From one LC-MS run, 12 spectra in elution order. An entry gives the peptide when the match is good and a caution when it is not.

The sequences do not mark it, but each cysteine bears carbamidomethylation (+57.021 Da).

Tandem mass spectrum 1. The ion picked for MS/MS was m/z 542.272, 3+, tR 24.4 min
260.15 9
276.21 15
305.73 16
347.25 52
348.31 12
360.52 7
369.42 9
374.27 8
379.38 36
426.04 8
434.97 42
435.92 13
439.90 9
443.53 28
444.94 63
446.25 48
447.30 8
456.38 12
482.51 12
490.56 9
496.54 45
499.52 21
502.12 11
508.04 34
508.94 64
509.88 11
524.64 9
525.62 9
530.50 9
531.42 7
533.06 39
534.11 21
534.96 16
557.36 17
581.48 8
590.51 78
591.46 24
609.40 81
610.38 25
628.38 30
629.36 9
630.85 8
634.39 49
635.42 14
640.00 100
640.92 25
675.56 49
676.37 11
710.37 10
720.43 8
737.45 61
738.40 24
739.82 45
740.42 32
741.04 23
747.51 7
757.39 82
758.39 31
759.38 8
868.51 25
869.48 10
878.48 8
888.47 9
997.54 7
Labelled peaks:
276.21	y2
347.25	y3
369.42	y6 2+
379.38	b7 2+
434.97	y7 2+
444.94	b8 2+
446.25	y4
447.30	y4 iso1
456.38	b4
499.52	y8 2+
508.94	b9 2+
557.36	b5
581.48	b10-H2O 2+
590.51	b10 2+
609.40	y5
628.38	b6
629.36	b6 iso1
630.85	b11-H2O 2+
640.00	b11 2+
675.56	b12 2+
720.43	y6-NH3
737.45	y6
738.40	y6 iso1
739.82	b13 2+
757.39	b7
758.39	b7 iso1
868.51	y7
869.48	y7 iso1
888.47	b8
997.54	y8
What it could be:
#1 RGEITAEMQYVAEK (prob. 0.99)
Calculated monoisotopic mass: 1623.7927 Da; Share of listed intensity explained: 65%

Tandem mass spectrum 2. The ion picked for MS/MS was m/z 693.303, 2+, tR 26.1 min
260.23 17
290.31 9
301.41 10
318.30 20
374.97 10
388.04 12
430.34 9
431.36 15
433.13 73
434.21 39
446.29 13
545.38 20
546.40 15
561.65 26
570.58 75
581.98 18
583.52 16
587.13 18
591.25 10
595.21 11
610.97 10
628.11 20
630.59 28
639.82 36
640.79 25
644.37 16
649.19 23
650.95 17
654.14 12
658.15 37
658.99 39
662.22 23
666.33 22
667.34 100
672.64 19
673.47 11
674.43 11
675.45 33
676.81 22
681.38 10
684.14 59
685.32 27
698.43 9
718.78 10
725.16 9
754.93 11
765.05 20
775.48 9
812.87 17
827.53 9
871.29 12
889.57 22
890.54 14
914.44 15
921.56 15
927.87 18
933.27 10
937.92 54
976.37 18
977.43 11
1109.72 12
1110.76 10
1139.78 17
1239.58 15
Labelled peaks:
431.36	y3
545.38	y4
570.58	y9 2+
644.37	y5
684.14	precursor-H2O 2+
725.16	b6-NH3
775.48	y6
889.57	y7
890.54	y7 iso1
976.37	y8
977.43	y8 iso1
1239.58	b10
What it could be:
#1 MDYSNMVNFHK (prob. 0.99)
Calculated monoisotopic mass: 1384.5904 Da; Share of listed intensity explained: 21%; Organism: Eubacterium limosum

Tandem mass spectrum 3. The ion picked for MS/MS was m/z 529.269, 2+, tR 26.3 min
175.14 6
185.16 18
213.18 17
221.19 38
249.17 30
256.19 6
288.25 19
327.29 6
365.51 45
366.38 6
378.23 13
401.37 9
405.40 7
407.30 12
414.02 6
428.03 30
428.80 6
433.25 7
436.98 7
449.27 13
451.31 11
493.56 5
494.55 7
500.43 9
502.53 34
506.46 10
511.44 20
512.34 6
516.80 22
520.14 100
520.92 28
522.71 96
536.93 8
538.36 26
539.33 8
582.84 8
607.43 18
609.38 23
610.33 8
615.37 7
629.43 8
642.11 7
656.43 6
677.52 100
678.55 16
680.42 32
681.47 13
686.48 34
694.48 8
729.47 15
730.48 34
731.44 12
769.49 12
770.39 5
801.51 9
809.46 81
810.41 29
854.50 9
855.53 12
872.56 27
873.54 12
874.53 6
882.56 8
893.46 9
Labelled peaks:
175.14	y1
221.19	a2
249.17	b2
288.25	y2
378.23	b3
405.40	y7 2+
433.25	y3-H2O
449.27	b4
451.31	y3
538.36	y4
539.33	y4 iso1
607.43	b6
609.38	y5
610.33	y5 iso1
680.42	y6
681.47	y6 iso1
770.39	b7
809.46	y7
810.41	y7 iso1
What it could be:
#1 TFEAASYLR (prob. 0.99)
Calculated monoisotopic mass: 1056.5240 Da; Share of listed intensity explained: 31%

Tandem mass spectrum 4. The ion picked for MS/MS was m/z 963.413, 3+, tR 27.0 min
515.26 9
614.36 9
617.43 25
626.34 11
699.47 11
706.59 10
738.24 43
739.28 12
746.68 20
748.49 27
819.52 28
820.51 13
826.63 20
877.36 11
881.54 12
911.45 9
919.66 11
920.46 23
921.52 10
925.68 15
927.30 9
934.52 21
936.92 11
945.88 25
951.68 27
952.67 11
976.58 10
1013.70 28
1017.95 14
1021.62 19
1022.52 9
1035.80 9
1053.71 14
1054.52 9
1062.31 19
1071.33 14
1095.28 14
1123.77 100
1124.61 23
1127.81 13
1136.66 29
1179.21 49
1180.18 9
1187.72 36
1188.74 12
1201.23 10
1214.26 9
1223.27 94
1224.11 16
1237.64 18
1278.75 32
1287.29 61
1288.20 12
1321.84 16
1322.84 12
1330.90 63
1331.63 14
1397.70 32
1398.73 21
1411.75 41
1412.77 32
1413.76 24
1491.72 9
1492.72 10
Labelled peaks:
515.26	b5
617.43	y5
626.34	b6-NH3
699.47	y12 2+
746.68	b13 2+
748.49	y6
819.52	y7
820.51	y7 iso1
826.63	b14 2+
920.46	y8
921.52	y8 iso1
925.68	b16-H2O 2+ or y24 3+
934.52	b16 2+
1013.70	y17 2+
1021.62	y9
1022.52	y9 iso1
1035.80	b18 2+
1071.33	b19 2+
1095.28	y18 2+
1123.77	y19 2+
1136.66	y10
1187.72	y20 2+
1201.23	b21 2+
1223.27	y21 2+
1237.64	y11
1287.29	y22 2+
1330.90	y23 2+
1397.70	y12
1398.73	y12 iso1
1491.72	b13
1492.72	b13 iso1
What it could be:
#1 NNSQAQGYNDHYVCTDTTAMEEIAR (prob. 0.99)
Calculated monoisotopic mass: 2887.2137 Da; Share of listed intensity explained: 58%

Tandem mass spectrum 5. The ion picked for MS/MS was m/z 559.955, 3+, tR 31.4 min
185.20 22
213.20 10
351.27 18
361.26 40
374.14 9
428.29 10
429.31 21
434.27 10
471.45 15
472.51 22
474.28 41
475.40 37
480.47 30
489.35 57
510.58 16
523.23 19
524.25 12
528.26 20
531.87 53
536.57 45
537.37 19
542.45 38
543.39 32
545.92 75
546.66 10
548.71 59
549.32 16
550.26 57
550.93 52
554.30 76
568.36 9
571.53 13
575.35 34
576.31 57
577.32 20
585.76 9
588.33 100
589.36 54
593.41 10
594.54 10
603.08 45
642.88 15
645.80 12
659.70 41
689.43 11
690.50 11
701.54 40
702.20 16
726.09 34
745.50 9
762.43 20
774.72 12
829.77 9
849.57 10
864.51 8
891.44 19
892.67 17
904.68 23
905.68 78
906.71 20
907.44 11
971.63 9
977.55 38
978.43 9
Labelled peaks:
351.27	y5 2+
361.26	y2
474.28	y3
489.35	b8 2+
528.26	b4
545.92	b9 2+
554.30	precursor-H2O 3+
588.33	y4
603.08	b10 2+
659.70	b11 2+
701.54	y5
726.09	y11 2+
762.43	b6
849.57	b7
977.55	b8
978.43	b8 iso1
What it could be:
#1 LNYHSFSQLNLWR (prob. 0.99)
Calculated monoisotopic mass: 1676.8423 Da; Share of listed intensity explained: 38%

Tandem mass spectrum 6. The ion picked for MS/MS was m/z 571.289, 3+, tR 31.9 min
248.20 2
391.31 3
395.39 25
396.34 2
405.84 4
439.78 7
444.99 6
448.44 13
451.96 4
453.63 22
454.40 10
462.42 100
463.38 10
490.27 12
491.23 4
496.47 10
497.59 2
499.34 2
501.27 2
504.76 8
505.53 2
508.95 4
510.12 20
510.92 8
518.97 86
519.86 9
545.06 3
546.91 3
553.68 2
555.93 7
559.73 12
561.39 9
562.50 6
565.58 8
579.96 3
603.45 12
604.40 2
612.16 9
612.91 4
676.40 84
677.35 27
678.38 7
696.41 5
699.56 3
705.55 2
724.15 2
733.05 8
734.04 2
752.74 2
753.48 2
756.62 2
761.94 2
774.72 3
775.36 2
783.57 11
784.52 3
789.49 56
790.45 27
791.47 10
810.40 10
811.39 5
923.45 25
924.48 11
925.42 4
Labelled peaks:
248.20	y2
395.39	y7 2+
405.84	b7 2+
451.96	y8 2+
462.42	b8 2+
490.27	y4
491.23	y4 iso1
508.95	y9 2+
518.97	b9 2+
561.39	y5
612.16	b11 2+
676.40	y6
677.35	y6 iso1
696.41	b6
733.05	b13 2+
783.57	b14 2+
789.49	y7
790.45	y7 iso1
810.40	b7
811.39	b7 iso1
923.45	b8
924.48	b8 iso1
What it could be:
#1 DHSQLDNLIDAELTK (prob. 0.99)
Calculated monoisotopic mass: 1710.8424 Da; Share of listed intensity explained: 68%

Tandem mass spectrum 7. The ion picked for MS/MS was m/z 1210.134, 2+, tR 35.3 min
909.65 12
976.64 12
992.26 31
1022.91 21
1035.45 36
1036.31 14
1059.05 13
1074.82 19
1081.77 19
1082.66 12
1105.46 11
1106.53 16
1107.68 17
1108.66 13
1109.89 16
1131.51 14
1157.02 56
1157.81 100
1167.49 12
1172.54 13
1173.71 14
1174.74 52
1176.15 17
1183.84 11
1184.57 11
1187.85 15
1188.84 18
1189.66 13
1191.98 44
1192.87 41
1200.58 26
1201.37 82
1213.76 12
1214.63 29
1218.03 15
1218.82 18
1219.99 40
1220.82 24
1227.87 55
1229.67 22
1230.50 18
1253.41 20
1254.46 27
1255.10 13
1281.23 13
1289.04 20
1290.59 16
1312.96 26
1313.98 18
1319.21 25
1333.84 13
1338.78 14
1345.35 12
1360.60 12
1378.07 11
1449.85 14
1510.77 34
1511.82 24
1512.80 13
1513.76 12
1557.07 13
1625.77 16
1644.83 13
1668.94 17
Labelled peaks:
909.65	b9 or y7
976.64	y17 2+
1081.77	b11
1082.66	b11 iso1
1174.74	y21 2+
1201.37	precursor-H2O 2+
1338.78	y11
1510.77	y13
1511.82	y13 iso1
1625.77	y14
What it could be:
#1 AIGIILNVDGDNSDLNELLQHR (prob. 0.90)
Calculated monoisotopic mass: 2418.2503 Da; Share of listed intensity explained: 19%; Organism: Eubacterium limosum

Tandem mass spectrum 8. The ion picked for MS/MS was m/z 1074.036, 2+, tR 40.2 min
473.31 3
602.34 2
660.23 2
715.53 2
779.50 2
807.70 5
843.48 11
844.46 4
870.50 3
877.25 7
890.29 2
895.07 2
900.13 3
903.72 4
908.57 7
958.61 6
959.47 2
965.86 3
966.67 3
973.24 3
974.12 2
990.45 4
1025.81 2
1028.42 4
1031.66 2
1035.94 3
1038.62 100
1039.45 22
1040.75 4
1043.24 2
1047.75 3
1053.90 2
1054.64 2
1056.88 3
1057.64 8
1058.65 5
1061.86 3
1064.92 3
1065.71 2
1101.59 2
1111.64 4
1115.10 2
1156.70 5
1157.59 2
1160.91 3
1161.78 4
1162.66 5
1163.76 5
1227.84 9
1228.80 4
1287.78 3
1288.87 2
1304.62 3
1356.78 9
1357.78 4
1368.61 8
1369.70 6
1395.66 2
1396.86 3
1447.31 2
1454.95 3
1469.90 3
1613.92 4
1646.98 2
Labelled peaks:
473.31	y4
602.34	y5
660.23	b7-H2O
715.53	y6
843.48	y7
844.46	y7 iso1
908.57	y17 2+
958.61	y8
959.47	y8 iso1
1057.64	y9
1058.65	y9 iso1
1156.70	y10
1157.59	y10 iso1
1227.84	y11
1228.80	y11 iso1
1304.62	b13
1356.78	y12
1357.78	y12 iso1
1469.90	y13
1613.92	y15
What it could be:
#1 SEDMAGSIEAVVDKLEGQLR (prob. 0.99)
Calculated monoisotopic mass: 2146.0576 Da; Share of listed intensity explained: 27%; Organism: Eubacterium limosum

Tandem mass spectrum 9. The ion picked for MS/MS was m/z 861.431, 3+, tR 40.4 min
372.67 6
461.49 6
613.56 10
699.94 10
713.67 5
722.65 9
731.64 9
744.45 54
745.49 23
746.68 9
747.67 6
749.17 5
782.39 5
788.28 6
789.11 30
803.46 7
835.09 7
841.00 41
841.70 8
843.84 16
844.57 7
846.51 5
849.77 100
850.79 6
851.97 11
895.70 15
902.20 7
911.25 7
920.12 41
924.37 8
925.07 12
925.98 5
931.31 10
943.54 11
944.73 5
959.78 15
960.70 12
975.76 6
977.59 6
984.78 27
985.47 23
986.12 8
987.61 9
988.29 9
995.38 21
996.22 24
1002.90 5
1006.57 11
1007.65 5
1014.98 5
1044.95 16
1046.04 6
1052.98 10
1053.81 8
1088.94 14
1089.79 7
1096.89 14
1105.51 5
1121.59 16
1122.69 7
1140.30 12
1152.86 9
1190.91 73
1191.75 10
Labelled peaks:
461.49	y5
731.64	b14 2+ or y21 3+
744.45	y8
745.49	y8 iso1
789.11	b15 2+
803.46	y15 2+
846.51	b9-H2O
895.70	y17 2+
920.12	b17 2+
931.31	y18 2+
977.59	b10
987.61	y19 2+
1006.57	y10
1007.65	y10 iso1
1096.89	y21 2+
1121.59	y11
1122.69	y11 iso1
1140.30	y22 2+
1152.86	b22-H2O 2+
1190.91	y23 2+
What it could be:
#1 TTTSSMIAALLHYADFDPSVSIGGK (prob. 0.99)
Calculated monoisotopic mass: 2581.2734 Da; Share of listed intensity explained: 40%; Organism: Eubacterium limosum

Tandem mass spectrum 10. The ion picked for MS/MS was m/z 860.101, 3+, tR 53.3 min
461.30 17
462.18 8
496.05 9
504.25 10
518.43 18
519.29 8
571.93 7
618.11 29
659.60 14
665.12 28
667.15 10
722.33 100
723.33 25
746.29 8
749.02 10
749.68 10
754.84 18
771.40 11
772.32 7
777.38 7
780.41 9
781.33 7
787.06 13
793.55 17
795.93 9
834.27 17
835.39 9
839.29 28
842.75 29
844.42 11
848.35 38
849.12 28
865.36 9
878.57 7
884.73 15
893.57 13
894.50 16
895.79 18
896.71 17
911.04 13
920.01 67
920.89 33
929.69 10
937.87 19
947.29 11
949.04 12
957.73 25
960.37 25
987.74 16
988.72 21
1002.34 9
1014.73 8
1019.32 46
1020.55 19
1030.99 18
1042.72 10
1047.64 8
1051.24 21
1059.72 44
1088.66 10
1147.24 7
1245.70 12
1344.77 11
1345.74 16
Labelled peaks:
461.30	y4
504.25	y10 2+
618.11	y13 2+
665.12	y6
667.15	y14 2+
722.33	y7
723.33	y7 iso1
749.02	b15-H2O 2+
777.38	b16-H2O 2+
780.41	y16 2+
834.27	b8
835.39	b8 iso1
844.42	y17 2+
893.57	b18 2+
894.50	y9
920.01	b19-H2O 2+
957.73	b20 2+
1002.34	b10-NH3
1019.32	b10
1030.99	b21 2+
1059.72	b22 2+
1245.70	b12
1344.77	b13
What it could be:
#1 LASENATFGQPEVGLGITAGFGGTQR (prob. 0.90)
Calculated monoisotopic mass: 2577.2823 Da; Share of listed intensity explained: 47%

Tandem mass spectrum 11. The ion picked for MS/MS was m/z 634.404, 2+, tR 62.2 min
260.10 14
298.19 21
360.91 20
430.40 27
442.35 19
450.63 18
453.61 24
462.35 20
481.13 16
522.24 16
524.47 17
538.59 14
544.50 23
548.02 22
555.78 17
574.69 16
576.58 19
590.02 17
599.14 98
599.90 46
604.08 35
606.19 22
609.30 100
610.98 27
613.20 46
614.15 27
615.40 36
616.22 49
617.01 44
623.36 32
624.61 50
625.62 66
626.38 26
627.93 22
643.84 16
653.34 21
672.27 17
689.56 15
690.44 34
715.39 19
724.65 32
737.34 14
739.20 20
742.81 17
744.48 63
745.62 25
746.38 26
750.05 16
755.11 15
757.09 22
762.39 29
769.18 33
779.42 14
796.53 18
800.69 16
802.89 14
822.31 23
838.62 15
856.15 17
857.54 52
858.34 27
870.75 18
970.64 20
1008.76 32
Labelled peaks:
298.19	b3
430.40	y4
524.47	b5
544.50	y5
599.14	y11 2+
615.40	y6
625.62	precursor-H2O 2+
724.65	b7
744.48	y7
745.62	y7 iso1
838.62	b8
857.54	y8
858.34	y8 iso1
970.64	y9
1008.76	b10
What it could be:
#1 ALLLLEANGLIK (prob. 0.99)
Calculated monoisotopic mass: 1266.7911 Da; Share of listed intensity explained: 31%

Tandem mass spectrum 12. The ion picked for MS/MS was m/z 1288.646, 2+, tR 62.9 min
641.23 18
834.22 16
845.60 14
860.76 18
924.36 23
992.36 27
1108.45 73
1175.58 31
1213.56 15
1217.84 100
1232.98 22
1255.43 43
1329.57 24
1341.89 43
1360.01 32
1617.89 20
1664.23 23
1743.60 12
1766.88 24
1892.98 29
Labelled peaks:
834.22	y8
992.36	y10
1217.84	y13
1329.57	y14-NH3
1341.89	b14-H2O
1360.01	b14
1617.89	y17
1892.98	y20
What it could be:
#1 LASGELLGAFGLTEPGAGTDASGQQTK (prob. 0.60)

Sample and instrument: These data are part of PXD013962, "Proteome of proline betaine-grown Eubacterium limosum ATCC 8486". Organism(s): Eubacterium limosum. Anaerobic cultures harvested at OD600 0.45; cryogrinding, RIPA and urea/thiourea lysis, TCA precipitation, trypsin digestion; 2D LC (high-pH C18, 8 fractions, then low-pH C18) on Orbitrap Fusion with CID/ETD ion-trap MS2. Recorded for this sample: strain: ATCC 8486; material: cells; medium: defined medium with 50 mM proline betaine; treatment: growth substrate proline betaine. Proteins were cut into peptides with trypsin. What were the spectra measured on? Orbitrap Fusion. Fragment tolerance: 0.5 m/z.